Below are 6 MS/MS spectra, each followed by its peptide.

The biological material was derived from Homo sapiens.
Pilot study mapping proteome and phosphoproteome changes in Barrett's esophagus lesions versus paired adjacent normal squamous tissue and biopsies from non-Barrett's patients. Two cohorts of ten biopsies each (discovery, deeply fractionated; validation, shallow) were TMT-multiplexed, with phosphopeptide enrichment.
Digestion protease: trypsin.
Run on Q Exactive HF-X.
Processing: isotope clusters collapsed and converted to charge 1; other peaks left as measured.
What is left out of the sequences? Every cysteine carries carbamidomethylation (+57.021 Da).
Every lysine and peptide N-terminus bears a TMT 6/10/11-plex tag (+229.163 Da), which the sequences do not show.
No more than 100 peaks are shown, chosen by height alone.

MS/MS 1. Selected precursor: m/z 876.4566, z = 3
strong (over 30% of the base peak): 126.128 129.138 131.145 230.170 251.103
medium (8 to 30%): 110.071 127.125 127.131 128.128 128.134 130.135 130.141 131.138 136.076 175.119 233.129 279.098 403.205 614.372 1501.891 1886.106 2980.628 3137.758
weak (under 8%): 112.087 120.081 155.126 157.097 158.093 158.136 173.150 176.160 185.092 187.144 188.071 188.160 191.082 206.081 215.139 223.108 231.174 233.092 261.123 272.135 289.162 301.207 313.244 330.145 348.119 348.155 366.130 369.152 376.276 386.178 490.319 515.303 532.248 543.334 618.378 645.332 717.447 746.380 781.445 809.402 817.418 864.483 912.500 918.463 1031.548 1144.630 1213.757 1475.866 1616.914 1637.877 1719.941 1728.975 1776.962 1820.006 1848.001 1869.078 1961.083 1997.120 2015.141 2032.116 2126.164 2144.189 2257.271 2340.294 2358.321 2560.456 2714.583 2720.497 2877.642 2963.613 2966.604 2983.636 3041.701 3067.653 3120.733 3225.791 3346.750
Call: DAVVPSGGFFPTIGMLSCGEK (0.90)
Assignments: 120.081 imm. F, 126.128 reporter ion, 127.125 reporter ion, 127.131 reporter ion, 128.128 reporter ion, 128.134 reporter ion, 129.138 reporter ion, 130.135 reporter ion, 130.141 reporter ion, 131.138 reporter ion, 131.145 reporter ion, 230.170 cleaved tag, 231.174 cleaved tag M+1, 376.276 y1, 515.303 b3, 614.372 b4, 809.402 y5, 912.500 b8

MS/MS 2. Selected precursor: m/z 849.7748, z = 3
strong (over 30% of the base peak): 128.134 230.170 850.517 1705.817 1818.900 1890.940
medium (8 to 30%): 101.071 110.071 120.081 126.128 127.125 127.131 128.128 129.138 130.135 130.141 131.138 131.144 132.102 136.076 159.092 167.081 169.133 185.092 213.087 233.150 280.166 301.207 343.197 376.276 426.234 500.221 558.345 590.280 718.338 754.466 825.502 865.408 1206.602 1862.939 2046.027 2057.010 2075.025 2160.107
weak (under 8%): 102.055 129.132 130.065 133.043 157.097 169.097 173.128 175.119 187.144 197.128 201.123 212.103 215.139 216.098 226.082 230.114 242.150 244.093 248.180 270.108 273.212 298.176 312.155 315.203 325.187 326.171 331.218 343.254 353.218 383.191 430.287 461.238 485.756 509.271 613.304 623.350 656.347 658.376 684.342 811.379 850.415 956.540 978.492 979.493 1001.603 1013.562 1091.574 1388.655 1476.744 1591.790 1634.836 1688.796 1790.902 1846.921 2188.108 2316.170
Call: ACEQFLLDNRNDLAPSLQTL (0.99)
Assignments: 101.071 imm. Q, 102.055 imm. E, 120.081 imm. F, 126.128 reporter ion, 127.125 reporter ion, 127.131 reporter ion, 128.128 reporter ion, 128.134 reporter ion, 129.132 reporter ion, 129.138 reporter ion, 130.135 reporter ion, 130.141 reporter ion, 131.138 reporter ion, 131.144 reporter ion, 132.102 y1, 133.043 imm. C(cam), 215.139 y2-H2O, 230.170 cleaved tag, 233.150 y2, 273.212 a1, 280.166 internal PSL-H2O, 298.176 internal PSL, 301.207 b1, 343.197 y3-H2O, 426.234 internal PSLQ, 461.238 b2, 500.221 internal DNRN, 590.280 b3, 658.376 y6, 718.338 b4, 865.408 b5, 978.492 b6, 1091.574 b7, 1206.602 b8, 1476.744 b10, 1688.796 b12-NH3, 1705.817 b12, 1790.902 a13, 1818.900 b13, 2057.010 b16-NH3

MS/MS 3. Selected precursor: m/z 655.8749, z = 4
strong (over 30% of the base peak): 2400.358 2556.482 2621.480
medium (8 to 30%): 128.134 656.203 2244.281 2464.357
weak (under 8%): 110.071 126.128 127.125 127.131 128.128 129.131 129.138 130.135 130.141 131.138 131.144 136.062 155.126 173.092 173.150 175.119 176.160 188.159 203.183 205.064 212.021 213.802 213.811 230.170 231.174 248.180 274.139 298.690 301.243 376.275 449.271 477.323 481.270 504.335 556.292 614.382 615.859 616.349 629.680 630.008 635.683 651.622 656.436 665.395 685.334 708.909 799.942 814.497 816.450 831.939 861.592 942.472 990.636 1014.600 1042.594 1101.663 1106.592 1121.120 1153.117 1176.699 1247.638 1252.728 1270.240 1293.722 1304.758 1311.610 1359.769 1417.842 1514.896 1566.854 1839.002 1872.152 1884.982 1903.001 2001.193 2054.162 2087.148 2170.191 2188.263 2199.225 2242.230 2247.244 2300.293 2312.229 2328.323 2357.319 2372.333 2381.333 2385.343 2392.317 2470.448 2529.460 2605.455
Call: M[Oxidation]GGEEKPIGAGEEKQK (0.90)
Assignments: 126.128 reporter ion, 127.125 reporter ion, 127.131 reporter ion, 128.128 reporter ion, 128.134 reporter ion, 129.131 reporter ion, 129.138 reporter ion, 130.135 reporter ion, 130.141 reporter ion, 131.138 reporter ion, 131.144 reporter ion, 230.170 cleaved tag, 231.174 cleaved tag M+1, 376.275 y1, 504.335 y2, 556.292 b4-CH4SO, 615.859 y7-NH3 2+, 651.622 precursor-NH3 4+, 685.334 b5-CH4SO, 861.592 y3, 990.636 y4, 1042.594 b6-CH4SO, 1101.663 y5-H2O, 1106.592 b6, 1176.699 y6, 1252.728 b8-CH4SO, 1304.758 y8, 1417.842 y9, 1514.896 y10, 1566.854 b12-CH4SO, 1872.152 y11, 2001.193 y12, 2244.281 y15

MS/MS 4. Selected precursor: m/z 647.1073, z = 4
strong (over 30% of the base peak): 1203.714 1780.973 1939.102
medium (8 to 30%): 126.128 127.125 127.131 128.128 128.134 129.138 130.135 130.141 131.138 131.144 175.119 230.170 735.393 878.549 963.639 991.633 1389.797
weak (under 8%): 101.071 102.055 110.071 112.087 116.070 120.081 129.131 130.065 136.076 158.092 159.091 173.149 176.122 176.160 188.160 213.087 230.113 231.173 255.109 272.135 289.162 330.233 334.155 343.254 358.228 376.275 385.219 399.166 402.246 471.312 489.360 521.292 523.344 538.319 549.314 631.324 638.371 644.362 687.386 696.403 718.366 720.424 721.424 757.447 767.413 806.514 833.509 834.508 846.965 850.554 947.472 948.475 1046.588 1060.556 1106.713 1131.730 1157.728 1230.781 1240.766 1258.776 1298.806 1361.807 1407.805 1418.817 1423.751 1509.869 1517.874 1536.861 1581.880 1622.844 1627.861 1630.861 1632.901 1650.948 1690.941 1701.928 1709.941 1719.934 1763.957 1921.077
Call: LQSELKTMQDSVEDFK (0.90)
Assignments: 101.071 imm. Q, 102.055 imm. E, 120.081 imm. F, 126.128 reporter ion, 127.125 reporter ion, 127.131 reporter ion, 128.128 reporter ion, 128.134 reporter ion, 129.131 reporter ion, 129.138 reporter ion, 130.135 reporter ion, 130.141 reporter ion, 131.138 reporter ion, 131.144 reporter ion, 230.170 cleaved tag, 231.173 cleaved tag M+1, 343.254 b1, 376.275 y1, 471.312 b2, 523.344 y2, 638.371 y3, 687.386 b4, 767.413 y4, 1157.728 b6, 1230.781 a7, 1240.766 b7-H2O, 1258.776 b7, 1517.874 b9, 1632.901 b10, 1701.928 b11-H2O, 1719.934 b11

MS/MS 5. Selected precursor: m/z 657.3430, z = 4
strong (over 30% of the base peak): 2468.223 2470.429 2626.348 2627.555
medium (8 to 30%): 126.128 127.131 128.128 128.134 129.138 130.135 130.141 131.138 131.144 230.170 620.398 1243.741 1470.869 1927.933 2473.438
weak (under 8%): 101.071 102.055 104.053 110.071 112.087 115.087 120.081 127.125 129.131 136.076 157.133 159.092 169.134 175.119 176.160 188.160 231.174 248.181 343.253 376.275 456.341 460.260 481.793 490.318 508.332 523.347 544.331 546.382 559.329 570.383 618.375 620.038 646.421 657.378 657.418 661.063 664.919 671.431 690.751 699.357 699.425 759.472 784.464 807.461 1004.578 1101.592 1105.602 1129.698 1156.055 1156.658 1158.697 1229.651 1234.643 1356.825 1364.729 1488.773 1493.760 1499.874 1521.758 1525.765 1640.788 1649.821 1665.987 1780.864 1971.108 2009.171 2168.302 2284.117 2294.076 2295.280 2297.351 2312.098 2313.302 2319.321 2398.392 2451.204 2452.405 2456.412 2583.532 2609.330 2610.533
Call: ILNEMRDQYEQMAEKNR (0.90)
Assignments: 101.071 imm. Q, 102.055 imm. E, 104.053 imm. M, 112.087 imm. R-NH3, 126.128 reporter ion, 127.125 reporter ion, 127.131 reporter ion, 128.128 reporter ion, 128.134 reporter ion, 129.131 reporter ion, 129.138 reporter ion, 130.135 reporter ion, 130.141 reporter ion, 131.138 reporter ion, 131.144 reporter ion, 136.076 imm. Y, 175.119 y1, 230.170 cleaved tag, 231.174 cleaved tag M+1, 343.253 b1, 456.341 b2, 570.383 b3, 646.421 y3, 671.431 a4, 699.357 y9 2+, 699.425 b4, 1101.592 b7, 1105.602 y7, 1229.651 b8, 1234.643 y8, 1493.760 a10, 1521.758 b10, 1525.765 y10, 1640.788 y11, 1649.821 b11, 1780.864 b12, 1927.933 y13, 2284.117 y16, 2626.348 precursor

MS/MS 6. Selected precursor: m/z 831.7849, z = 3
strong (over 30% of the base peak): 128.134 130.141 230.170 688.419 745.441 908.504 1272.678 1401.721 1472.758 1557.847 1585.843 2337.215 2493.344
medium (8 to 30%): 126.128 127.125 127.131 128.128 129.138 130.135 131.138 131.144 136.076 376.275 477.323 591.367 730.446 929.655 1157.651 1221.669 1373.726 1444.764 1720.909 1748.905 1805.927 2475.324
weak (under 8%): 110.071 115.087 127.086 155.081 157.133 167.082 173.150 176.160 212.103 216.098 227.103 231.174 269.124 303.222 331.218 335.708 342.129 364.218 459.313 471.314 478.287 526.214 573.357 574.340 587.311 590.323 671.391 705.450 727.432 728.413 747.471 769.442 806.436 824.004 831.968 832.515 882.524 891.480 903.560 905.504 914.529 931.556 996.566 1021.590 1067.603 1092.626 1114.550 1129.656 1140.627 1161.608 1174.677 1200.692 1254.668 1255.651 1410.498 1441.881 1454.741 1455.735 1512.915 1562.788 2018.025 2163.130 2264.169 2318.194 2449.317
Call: TFLRPSPEDEAIYGPNTK (0.99)
Assignments: 126.128 reporter ion, 127.086 internal GP-CO, 127.125 reporter ion, 127.131 reporter ion, 128.128 reporter ion, 128.134 reporter ion, 129.138 reporter ion, 130.135 reporter ion, 130.141 reporter ion, 131.138 reporter ion, 131.144 reporter ion, 136.076 imm. Y, 155.081 internal GP, 212.103 internal PN, 216.098 internal NT, 227.103 internal PE, 230.170 cleaved tag, 231.174 cleaved tag M+1, 269.124 internal GPN, 303.222 a1, 331.218 b1, 335.708 y4-H2O 2+, 342.129 internal PED, 364.218 y5-H2O 2+, 376.275 y1, 459.313 y2-H2O, 477.323 y2, 478.287 b2, 526.214 internal PSPED, 573.357 b3-H2O, 574.340 y3-NH3, 591.367 b3, 671.391 y4-NH3, 688.419 y4, 727.432 y5-H2O, 728.413 y5-NH3, 730.446 b4-NH3, 745.441 y5, 747.471 b4, 891.480 y6-NH3, 903.560 a6, 908.504 y6, 914.529 b6-NH3, 931.556 b6, 1021.590 y7, 1092.626 y8, 1129.656 a8, 1140.627 b8-NH3, 1157.651 b8, 1221.669 y9, 1254.668 b9-H2O, 1255.651 b9-NH3, 1272.678 b9, 1373.726 a10, 1401.721 b10, 1444.764 a11, 1454.741 b11-H2O, 1455.735 b11-NH3, 1472.758 b11, 1557.847 a12, 1562.788 y12, 1585.843 b12, 1720.909 a13, 1748.905 b13, 1805.927 b14, 2163.130 y17, 2493.344 precursor